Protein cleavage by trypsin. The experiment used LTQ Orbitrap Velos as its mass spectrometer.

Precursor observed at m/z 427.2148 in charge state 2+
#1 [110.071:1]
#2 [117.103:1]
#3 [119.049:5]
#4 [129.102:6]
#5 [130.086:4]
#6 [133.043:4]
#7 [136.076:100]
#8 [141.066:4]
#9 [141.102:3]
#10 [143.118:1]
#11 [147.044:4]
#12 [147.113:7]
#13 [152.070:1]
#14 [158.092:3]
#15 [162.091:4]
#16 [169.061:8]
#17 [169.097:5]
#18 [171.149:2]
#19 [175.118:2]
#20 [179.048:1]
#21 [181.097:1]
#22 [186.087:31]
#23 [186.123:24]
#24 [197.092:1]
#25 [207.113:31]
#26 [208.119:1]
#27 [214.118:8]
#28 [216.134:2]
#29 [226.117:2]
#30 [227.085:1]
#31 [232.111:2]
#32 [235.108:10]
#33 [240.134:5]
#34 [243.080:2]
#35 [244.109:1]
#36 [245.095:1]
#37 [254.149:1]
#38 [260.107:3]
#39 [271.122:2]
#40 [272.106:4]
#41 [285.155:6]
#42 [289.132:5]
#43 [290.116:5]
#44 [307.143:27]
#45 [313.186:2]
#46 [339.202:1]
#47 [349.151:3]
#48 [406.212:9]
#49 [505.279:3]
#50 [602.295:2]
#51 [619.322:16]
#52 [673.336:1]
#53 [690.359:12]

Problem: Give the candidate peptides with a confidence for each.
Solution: YANVVC[+57.0215]K
Est. probability: 0.99
Other contenders: none close

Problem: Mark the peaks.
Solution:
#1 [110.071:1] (?)
#2 [117.103:1] (?)
#3 [119.049:5] (?)
#4 [129.102:6] (y1-H2O)
#5 [130.086:4] (y1-NH3)
#6 [133.043:4] (Imm-C(cam))
#7 [136.076:100] (Imm-Y)
#8 [141.066:4] (?)
#9 [141.102:3] (?)
#10 [143.118:1] (?)
#11 [147.044:4] (?)
#12 [147.113:7] (y1)
#13 [152.070:1] (?)
#14 [158.092:3] (int(AN-CO))
#15 [162.091:4] (?)
#16 [169.061:8] (?)
#17 [169.097:5] (?)
#18 [171.149:2] (?)
#19 [175.118:2] (?)
#20 [179.048:1] (?)
#21 [181.097:1] (?)
#22 [186.087:31] (int(AN))
#23 [186.123:24] (int(NV-CO))
#24 [197.092:1] (?)
#25 [207.113:31] (a2)
#26 [208.119:1] (a2 isotope)
#27 [214.118:8] (int(NV))
#28 [216.134:2] (?)
#29 [226.117:2] (?)
#30 [227.085:1] (?)
#31 [232.111:2] (int(VC[+57.0215]-CO))
#32 [235.108:10] (b2)
#33 [240.134:5] (?)
#34 [243.080:2] (?)
#35 [244.109:1] (?)
#36 [245.095:1] (?)
#37 [254.149:1] (?)
#38 [260.107:3] (int(VC[+57.0215]))
#39 [271.122:2] (?)
#40 [272.106:4] (?)
#41 [285.155:6] (int(ANV))
#42 [289.132:5] (y2-H2O)
#43 [290.116:5] (y2-NH3)
#44 [307.143:27] (y2)
#45 [313.186:2] (int(NVV))
#46 [339.202:1] (?)
#47 [349.151:3] (b3)
#48 [406.212:9] (y3)
#49 [505.279:3] (y4)
#50 [602.295:2] (y5-NH3)
#51 [619.322:16] (y5)
#52 [673.336:1] (y6-NH3)
#53 [690.359:12] (y6)